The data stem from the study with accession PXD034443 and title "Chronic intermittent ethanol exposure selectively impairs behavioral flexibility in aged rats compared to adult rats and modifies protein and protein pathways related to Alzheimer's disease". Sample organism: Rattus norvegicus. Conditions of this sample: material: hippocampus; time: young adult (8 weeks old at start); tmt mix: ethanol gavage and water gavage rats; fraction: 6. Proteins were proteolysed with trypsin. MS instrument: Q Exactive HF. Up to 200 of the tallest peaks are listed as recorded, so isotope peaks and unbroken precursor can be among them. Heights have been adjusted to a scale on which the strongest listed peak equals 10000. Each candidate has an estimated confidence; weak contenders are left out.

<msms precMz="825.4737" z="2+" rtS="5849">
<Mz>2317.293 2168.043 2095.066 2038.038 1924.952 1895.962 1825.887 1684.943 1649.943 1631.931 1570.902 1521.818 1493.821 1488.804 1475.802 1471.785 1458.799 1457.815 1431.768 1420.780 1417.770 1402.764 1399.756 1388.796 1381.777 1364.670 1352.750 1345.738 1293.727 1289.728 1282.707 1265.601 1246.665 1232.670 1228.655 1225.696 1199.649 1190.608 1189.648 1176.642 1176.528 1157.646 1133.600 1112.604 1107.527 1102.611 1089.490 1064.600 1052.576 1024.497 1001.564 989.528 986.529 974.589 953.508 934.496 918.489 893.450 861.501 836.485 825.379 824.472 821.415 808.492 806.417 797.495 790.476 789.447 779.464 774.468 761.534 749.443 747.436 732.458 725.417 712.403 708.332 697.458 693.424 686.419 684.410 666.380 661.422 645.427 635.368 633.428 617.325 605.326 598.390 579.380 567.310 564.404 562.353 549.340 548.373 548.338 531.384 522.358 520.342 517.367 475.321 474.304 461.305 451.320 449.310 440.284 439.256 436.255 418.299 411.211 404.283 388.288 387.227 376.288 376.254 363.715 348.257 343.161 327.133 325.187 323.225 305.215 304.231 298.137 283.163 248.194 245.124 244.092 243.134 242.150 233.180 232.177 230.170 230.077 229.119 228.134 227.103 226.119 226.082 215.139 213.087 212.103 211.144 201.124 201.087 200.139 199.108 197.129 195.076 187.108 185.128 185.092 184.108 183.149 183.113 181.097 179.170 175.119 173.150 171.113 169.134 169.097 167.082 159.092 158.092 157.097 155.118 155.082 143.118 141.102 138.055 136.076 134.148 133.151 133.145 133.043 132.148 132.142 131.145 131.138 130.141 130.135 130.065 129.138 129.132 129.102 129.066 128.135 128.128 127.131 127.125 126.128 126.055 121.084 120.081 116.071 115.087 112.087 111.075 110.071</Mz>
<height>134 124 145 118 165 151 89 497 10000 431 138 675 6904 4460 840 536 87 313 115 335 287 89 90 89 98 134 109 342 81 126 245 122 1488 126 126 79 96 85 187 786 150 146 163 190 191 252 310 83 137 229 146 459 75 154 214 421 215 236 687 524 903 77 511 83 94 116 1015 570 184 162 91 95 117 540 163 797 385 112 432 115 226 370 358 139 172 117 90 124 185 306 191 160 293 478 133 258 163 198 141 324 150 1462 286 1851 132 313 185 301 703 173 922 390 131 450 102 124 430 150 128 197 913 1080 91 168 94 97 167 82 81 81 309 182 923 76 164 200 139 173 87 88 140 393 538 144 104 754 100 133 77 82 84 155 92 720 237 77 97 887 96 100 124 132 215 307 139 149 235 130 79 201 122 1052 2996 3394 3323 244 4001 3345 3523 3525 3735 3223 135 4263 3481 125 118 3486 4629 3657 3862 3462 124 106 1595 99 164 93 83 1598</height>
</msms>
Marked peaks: 112.087 imm R-NH3, 126.128 reporter, 127.125 reporter, 127.131 reporter, 128.128 reporter, 128.135 reporter, 129.132 reporter, 129.138 reporter, 130.135 reporter, 130.141 reporter, 131.138 reporter, 131.145 reporter, 132.142 reporter, 132.148 reporter, 133.145 reporter, 133.151 reporter, 134.148 reporter, 158.092 y1-NH3, 175.119 y1, 245.124 y2-NH3, 305.215 intact tag, 376.288 a1, 404.283 b1, 461.305 b2, 474.304 y4, 520.342 a3, 548.338 b3, 633.428 a4, 661.422 b4, 732.458 b5, 789.447 y7, 861.501 b6, 918.489 y8, 974.589 b7, 989.528 y9, 1102.611 y10, 1176.642 b9, 1189.648 y11, 1228.655 y12-H2O, 1246.665 y12, 1289.728 b10, 1388.796 b11, 1457.815 b12-H2O, 1649.943 precursor
Sequences that fit:
1. [+304.2071]-VGSIAELSDLVSR, probability 0.99
Explained intensity: 61%; Bonds covered: 11 of 12; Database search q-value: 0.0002